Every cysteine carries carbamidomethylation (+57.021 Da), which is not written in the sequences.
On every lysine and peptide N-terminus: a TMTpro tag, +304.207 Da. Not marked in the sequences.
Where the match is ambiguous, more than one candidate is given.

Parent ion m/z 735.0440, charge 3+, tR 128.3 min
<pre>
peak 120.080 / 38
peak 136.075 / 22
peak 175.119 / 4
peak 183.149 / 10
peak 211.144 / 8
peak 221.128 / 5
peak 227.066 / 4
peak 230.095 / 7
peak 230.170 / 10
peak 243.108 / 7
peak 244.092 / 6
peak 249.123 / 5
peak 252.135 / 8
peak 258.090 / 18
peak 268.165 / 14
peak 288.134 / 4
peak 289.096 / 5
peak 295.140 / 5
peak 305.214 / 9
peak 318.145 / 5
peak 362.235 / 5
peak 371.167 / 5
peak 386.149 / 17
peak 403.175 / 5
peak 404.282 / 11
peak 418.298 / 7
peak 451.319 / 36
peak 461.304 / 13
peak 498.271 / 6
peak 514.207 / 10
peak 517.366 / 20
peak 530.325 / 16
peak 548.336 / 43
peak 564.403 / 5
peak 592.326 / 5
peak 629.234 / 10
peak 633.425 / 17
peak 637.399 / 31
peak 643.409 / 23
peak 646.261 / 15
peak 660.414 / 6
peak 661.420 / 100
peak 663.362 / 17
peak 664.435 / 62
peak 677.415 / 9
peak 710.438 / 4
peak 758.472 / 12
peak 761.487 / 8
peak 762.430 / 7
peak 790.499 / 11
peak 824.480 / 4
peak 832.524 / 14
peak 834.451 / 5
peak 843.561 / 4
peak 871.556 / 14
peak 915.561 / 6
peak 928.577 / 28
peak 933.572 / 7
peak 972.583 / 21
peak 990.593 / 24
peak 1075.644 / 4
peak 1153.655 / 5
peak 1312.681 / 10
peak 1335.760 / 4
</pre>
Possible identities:
  GVSLPLGFTFSFPCQQN	99%
Modified residues: only the fixed ones
Molecular formula: C95[13C]7H152N22[15N]2O28S
Matched intensity: 47%
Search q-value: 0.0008
Organism: Mus musculus
Specificity: one end was not made by the enzyme
Peak identities:
y5 646.261
b1 362.235
b2 461.304
b3 548.336
b4 661.420
b5 758.472
b6 871.556
b7 928.577
b8 1075.644
y2-H2O 243.108
y2-NH3 244.092
y3-H2O 371.167
y5-NH3 629.234
b3-H2O 530.325
b4-H2O 643.409
a4 633.425
a6 843.561
internal-PLG 268.165
internal-PCQ 386.149
internal-PCQQ 514.207
Imm-F 120.080
cleaved tag 305.214

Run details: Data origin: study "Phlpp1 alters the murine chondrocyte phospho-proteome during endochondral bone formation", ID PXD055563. Species sampled: Mus musculus. Proteolytic enzyme: trypsin. Source instrument: Orbitrap Fusion Lumos.